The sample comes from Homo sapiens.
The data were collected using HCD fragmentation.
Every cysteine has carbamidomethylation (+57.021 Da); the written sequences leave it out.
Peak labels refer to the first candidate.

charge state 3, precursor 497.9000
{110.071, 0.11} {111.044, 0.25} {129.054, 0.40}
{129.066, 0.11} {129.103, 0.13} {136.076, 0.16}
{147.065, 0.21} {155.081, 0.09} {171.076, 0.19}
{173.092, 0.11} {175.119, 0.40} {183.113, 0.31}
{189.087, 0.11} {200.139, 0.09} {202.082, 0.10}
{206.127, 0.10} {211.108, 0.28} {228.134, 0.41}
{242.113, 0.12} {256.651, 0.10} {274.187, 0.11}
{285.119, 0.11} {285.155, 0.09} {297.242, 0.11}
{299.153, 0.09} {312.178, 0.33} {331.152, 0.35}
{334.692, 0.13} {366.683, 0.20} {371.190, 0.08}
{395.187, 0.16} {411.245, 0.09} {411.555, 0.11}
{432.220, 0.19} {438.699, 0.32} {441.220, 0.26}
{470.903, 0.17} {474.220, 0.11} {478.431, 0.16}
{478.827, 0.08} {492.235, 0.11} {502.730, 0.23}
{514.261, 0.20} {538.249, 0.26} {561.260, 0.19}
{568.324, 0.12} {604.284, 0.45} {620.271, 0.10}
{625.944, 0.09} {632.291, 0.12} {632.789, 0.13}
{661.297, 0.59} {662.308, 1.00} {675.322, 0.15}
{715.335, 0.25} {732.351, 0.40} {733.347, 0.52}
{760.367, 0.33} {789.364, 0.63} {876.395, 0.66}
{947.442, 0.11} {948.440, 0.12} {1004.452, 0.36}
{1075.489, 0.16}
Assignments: immonium H (110.071) | internal AG (129.066) | immonium Y (136.076) | internal TA-18 (155.081) | internal ST-18 (171.076) | internal TA (173.092) | y1 (175.119) | internal ST (189.087) | a2 (200.139) | internal NS (202.082) | b2-17 (211.108) | b2 (228.134) | y2 (312.178) | y7^2 (395.187) | y8^2 (438.699) | y3 (441.220) | y9^2 (474.220) | y10^2 (502.730) | y11^2 (538.249) | y4 (604.284) | y13^2 (632.291) | y13^2+i (632.789) | y5 (675.322) | y6 (732.351) | y6+i (733.347) | y7 (789.364) | y8 (876.395) | y9 (947.442) | y9+i (948.440) | y10 (1004.452) | y11 (1075.489)
Putative peptide: LNSTAGASGGAYEHR as its M+1 isotope (70%) or LN[Deamidated]STAGASGGAYEHR (20%)
Deamidation and a 13C precursor both add about 1 Da.
Organism: Homo sapiens